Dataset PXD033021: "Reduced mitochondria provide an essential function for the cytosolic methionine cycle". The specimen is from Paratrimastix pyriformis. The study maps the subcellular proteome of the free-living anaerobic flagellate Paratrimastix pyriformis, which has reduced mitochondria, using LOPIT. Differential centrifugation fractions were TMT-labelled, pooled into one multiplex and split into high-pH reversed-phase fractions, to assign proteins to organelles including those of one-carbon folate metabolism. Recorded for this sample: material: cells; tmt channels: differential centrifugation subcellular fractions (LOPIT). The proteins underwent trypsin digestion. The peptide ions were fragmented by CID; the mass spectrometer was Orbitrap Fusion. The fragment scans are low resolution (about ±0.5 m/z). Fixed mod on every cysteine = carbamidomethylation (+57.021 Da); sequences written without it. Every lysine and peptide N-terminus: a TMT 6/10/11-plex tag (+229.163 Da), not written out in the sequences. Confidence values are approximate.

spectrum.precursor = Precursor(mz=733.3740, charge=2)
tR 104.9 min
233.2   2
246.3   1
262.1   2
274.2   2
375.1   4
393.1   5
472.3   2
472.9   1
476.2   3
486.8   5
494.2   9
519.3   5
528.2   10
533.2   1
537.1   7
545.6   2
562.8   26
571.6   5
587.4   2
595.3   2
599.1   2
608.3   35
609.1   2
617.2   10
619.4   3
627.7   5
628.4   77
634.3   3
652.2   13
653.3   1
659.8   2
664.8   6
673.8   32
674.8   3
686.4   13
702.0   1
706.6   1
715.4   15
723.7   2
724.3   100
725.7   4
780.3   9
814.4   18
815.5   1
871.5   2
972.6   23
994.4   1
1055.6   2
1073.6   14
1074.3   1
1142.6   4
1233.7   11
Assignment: IEDVQGTTCLT
Estimated confidence: 0.99
Other contenders: -
Mods: only the fixed ones
Monoisotopic mass: 1464.7333 Da
Mass error: +0.1 ppm
Matched intensity: 46%
Bond coverage: 7 of 10
Taxon: Paratrimastix pyriformis
Residues the ladder does not order: I1-E2, D3-V4, L10-T11
Fragment annotation: {"233.2": "y2", "393.1": "y3", "494.2": "y4", "595.3": "y5", "652.2": "y6", "780.3": "y7", "472.3": "b2", "686.4": "b4", "814.4": "b5", "871.5": "b6", "972.6": "b7", "1073.6": "b8", "1233.7": "b9", "375.1": "y3-H2O", "476.2": "y4-H2O", "634.3": "y6-H2O", "1055.6": "b8-H2O", "724.3": "p-H2O++", "653.3": "y6 13C", "815.5": "b5 13C"}